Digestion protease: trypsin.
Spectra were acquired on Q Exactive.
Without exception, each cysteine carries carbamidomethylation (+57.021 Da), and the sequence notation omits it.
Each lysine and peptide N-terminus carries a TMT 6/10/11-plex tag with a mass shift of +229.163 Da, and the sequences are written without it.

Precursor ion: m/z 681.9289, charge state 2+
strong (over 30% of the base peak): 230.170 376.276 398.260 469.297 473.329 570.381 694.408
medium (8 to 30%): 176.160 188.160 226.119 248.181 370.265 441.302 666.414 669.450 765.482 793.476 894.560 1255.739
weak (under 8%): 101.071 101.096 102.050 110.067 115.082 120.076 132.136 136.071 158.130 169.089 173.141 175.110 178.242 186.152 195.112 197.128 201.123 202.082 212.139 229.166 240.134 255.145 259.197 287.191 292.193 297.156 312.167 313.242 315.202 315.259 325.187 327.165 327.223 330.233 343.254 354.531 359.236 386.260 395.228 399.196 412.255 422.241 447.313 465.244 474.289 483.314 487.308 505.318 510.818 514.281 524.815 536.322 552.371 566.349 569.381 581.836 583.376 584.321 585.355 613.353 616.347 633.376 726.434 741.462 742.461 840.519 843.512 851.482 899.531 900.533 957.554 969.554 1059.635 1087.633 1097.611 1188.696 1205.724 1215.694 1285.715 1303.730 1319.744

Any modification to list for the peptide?
None to report.

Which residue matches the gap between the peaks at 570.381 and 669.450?
For a gap of 99.069, the match is valine (V), with residue mass 99.068.

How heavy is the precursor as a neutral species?
The calculation (m/z − 1.00728) × 2 returns 1361.843 Da.

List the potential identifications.
PAAPQVPPK
P(correct): 0.99

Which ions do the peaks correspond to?
101.071 → imm(Q)
195.112 → internal PP
197.128 → internal VP
226.119 → internal PQ
230.170 → tag ion
240.134 → internal AAP
297.156 → internal APQ
325.187 → internal PQV
327.223 → b1+
370.265 → a2+
376.276 → y1+
398.260 → b2+
422.241 → internal PQVP
441.302 → a3+
469.297 → b3+
473.329 → y2+
552.371 → y3-H2O+
566.349 → b4+
570.381 → y3+
666.414 → a5+
669.450 → y4+
694.408 → b5+
765.482 → a6+
793.476 → b6+
894.560 → y6+